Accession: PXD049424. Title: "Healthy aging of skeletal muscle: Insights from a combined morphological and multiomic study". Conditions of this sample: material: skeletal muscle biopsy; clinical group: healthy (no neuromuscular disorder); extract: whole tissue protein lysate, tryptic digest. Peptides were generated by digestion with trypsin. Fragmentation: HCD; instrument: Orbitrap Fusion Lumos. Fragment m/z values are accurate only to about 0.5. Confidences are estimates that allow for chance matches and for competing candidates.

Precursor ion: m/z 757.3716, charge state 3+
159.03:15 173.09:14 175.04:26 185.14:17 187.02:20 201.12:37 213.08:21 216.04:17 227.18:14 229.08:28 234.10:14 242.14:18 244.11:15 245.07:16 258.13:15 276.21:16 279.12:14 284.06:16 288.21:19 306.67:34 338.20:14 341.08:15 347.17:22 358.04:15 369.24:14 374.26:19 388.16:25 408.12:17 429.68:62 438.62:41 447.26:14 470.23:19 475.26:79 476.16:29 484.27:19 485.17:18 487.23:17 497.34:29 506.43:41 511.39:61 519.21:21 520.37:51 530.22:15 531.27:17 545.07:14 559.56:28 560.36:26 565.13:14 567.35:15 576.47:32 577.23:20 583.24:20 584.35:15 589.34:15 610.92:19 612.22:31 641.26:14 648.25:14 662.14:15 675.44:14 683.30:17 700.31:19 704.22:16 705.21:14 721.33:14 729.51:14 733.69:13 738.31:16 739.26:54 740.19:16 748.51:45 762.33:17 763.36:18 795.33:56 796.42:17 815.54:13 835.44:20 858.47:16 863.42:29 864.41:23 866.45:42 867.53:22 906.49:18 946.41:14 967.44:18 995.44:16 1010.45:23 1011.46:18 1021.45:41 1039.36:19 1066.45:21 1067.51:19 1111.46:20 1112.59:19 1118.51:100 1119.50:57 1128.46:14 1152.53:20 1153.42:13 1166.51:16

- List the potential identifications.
  HSLHHYTYLPDAMDLELSK (confidence 99%)

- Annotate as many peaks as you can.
  y10 at 1118.51, b4 at 475.26, y9(2+) at 511.39, y10 isotope at 1119.50, b8(2+) at 520.37, y13(2+) at 748.51, y9 at 1021.45, b7(2+) at 438.62, b5(2+) at 306.67, b5 at 612.22, b6(2+) at 388.16, y3 at 347.17, y7 at 835.44, b9 at 1152.53, b8 at 1039.36, y8 at 906.49, y5 at 589.34, b3 at 338.20, a4 at 447.26, y2 at 234.10, b9 isotope at 1153.42